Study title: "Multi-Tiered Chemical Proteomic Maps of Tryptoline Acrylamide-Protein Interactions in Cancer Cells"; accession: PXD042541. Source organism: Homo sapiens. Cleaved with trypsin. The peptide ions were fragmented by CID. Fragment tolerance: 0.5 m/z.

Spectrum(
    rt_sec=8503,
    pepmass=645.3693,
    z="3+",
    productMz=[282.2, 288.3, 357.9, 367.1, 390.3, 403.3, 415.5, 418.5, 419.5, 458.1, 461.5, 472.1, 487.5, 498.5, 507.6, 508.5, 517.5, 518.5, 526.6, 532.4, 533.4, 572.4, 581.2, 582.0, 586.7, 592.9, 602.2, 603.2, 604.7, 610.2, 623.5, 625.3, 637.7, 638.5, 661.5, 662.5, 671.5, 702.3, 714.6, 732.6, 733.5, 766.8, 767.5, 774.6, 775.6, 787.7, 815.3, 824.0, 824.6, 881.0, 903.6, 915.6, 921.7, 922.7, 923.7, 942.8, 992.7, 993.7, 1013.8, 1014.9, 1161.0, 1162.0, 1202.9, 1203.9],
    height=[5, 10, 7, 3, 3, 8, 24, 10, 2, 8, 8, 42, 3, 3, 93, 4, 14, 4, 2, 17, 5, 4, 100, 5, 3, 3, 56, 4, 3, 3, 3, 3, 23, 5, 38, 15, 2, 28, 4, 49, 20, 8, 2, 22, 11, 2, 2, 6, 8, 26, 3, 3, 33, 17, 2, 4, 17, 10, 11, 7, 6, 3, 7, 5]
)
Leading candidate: [TMTpro]-IVSQPLAFLEEDIR
Reliability: 0.99
PTMs: a TMTpro tag on the N-terminus
Molecular formula: C82[13C]7H145N19[15N]2O26
Monoisotopic mass: 1933.0845 Da
Share of listed intensity explained: 84%
Bond coverage: 12 of 13
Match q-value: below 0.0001
Protein match: Myb-related protein A (MYBL1, P10243)
Location: 575-588
Precursor neutral mass: 1933.086 Da
Order not fixed by the main ion series: I13-R14
Fragment ions: y2 = 288.3, y3 = 403.3, b5++ = 415.5, b1 = 418.5, b1 13C = 419.5, y7++ = 461.5, b6++ = 472.1, b7-H2O++ = 498.5, b7++ = 507.6, b2 = 517.5, b2 13C = 518.5, y4 = 532.4, y4 13C = 533.4, b8++ = 581.2, y10++ = 602.2, b3 = 604.7, b9++ = 637.7, y5 = 661.5, y5 13C = 662.5, b10++ = 702.3, b4-H2O = 714.6, b4 = 732.6, b4 13C = 733.5, y6 = 774.6, y6 13C = 775.6, y7 = 921.7, y7 13C = 922.7, b6 = 942.8, y8 = 992.7, y8 13C = 993.7, b7 = 1013.8, b7 13C = 1014.9, y10 = 1202.9, y10 13C = 1203.9